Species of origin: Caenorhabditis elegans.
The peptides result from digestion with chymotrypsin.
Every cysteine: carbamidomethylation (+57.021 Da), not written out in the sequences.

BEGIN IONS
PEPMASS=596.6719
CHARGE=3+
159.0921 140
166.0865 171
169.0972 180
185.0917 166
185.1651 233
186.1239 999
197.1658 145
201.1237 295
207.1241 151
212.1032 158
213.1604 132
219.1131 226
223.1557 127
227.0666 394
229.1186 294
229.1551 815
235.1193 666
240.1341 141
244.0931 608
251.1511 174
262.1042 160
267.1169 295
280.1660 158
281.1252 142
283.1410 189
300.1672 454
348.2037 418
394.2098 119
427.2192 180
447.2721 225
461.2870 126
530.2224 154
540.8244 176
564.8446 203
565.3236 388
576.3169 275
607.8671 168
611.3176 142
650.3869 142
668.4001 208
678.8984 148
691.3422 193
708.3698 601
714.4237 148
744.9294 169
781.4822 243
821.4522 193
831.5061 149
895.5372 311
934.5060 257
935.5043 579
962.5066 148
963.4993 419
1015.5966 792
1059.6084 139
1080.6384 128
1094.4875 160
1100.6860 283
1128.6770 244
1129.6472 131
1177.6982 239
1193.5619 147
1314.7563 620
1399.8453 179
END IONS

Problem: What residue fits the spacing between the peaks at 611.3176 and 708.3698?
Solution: Gap of 97.0522 observed, consistent with residue mass 97.0528 for proline (P).

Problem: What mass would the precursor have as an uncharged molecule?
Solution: It comes to 1786.994 Da, via (m/z − 1.00728) × 3.

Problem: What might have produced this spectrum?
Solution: GKNPSLEKLLPHIVEN [high, 99%]

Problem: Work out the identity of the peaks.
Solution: y2 +EN 262.1042 | y5 +HIV 611.3176 | y6 +P 708.3698 | y7 +L 821.4522 | y13 2+ 744.9294 | b2 +GK 186.1239 | b3 +N 300.1672 | b10 1080.6384 | b10 2+ 540.8244 | b11 +P 1177.6982 | b12 +H 1314.7563 | b13 2+ +I 714.4237 | y2-H2O 244.0931 | y6-NH3 691.3422 | b2-NH3 169.0972 | b3-NH3 283.1410 | int(LPH) 348.2037 | int(PSLE) 427.2192 | int(PHIV) 447.2721 | int(LLPH) 461.2870 | int(PHIVE) 576.3169 | int(PSLEKL) 668.4001

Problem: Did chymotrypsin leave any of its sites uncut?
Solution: 2, located after L6 and L9.

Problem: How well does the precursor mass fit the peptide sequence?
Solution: The mass error is -0.1 ppm, as the calculated m/z is 596.6720.

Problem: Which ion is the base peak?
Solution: The signal at m/z 186.1239 is annotated b2: the first 2 residues (GK), charge 1+.